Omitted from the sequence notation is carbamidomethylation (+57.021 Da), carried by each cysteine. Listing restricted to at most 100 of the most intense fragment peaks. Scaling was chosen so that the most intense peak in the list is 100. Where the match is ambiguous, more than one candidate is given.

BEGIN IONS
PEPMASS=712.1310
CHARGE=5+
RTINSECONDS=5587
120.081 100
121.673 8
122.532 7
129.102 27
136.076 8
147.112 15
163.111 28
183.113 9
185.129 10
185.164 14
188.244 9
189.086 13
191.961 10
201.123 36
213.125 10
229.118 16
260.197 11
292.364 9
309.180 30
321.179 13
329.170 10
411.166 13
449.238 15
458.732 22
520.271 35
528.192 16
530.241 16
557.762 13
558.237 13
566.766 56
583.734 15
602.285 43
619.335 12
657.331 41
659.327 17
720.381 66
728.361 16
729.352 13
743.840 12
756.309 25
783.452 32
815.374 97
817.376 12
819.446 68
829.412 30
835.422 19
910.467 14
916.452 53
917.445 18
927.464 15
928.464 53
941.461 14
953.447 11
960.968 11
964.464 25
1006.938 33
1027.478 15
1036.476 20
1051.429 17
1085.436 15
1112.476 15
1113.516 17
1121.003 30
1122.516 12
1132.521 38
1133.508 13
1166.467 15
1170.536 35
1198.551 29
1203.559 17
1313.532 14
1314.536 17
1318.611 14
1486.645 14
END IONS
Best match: KLAEEEDLFDSAHPEEGDLDLASESTAHAQSSK, 0.90
Modified residues: none
Theoretical neutral mass: 3555.6125 Da
Precursor error: +1.7 ppm
Explained intensity: 54%
Neutral mass: 3555.619 Da
Residues the ladder does not order: K1-D7, F9-H13, P14-D18, L19-D20, S23-E24
What each peak is:
| m/z | ion |
|---|---|
| 147.112 | y1 |
| 321.179 | y3 |
| 449.238 | y4 |
| 520.271 | y5 |
| 657.331 | y6 |
| 329.170 | y6 2+ |
| 728.361 | y7 |
| 829.412 | y8 |
| 916.452 | y9 |
| 458.732 | y9 2+ |
| 1132.521 | y11 |
| 566.766 | y11 2+ |
| 1203.559 | y12 |
| 602.285 | y12 2+ |
| 1036.476 | y20 2+ |
| 815.374 | b7 |
| 928.464 | b8 |
| 1006.938 | b18 2+ |
| 1121.003 | b20 2+ |
| 129.102 | y1-H2O |
| 1027.478 | y10-H2O |
| 557.762 | y11-H2O 2+ |
| 213.125 | b4-NH3 2+ |
| 910.467 | b8-H2O |
| 1112.476 | b20-NH3 2+ |
| 185.129 | internal LA |
| 189.086 | internal ST |
| 201.123 | internal DL-CO |
| 229.118 | internal DL |
| 528.192 | internal PEEGD |
| 120.081 | immonium F |

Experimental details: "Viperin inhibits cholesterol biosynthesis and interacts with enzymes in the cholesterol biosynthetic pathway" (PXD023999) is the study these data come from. In terms of species, the sample is from Homo sapiens. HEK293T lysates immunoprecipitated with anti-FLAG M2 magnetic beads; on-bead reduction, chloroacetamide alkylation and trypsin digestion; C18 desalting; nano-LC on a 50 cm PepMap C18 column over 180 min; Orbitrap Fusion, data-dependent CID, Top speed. Proteolysis: trypsin. The fragmentation method was HCD, and the measurements were made on Orbitrap Fusion.